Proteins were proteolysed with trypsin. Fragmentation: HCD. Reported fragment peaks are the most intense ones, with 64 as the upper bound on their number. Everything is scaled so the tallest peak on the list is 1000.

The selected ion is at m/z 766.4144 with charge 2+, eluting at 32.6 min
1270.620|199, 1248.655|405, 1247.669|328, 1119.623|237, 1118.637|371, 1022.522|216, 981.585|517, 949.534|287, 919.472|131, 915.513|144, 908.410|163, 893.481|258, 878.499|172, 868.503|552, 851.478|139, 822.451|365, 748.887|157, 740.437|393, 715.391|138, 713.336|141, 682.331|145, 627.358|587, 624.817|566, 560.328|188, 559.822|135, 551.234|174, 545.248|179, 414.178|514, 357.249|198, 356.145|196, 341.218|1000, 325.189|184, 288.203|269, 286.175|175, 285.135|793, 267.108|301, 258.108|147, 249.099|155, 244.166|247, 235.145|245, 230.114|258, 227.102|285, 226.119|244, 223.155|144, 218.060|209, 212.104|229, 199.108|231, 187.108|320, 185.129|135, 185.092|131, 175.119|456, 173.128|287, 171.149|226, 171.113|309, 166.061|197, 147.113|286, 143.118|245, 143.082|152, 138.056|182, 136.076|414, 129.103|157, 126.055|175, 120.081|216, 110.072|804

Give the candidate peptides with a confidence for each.
FHEHLQLPNAGIR
Probability: 99%

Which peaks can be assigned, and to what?
imm H: 110.072
b2: 285.135
y6: 627.358
y8: 868.503
y9: 981.585
b3: 414.178
y1: 175.119
y7: 740.437
y10: 1118.637
y11: 1247.669
y2: 288.203
imm F: 120.081
internal-LPN: 325.189
b4: 551.234
y8-NH3: 851.478
y10++: 559.822
Likely also present: GLDPEEAASSVHPPK (2+), giving y1 147.113, b2 171.113, y2 244.166, y3 341.218, y8 822.451, y9 893.481, y10 1022.522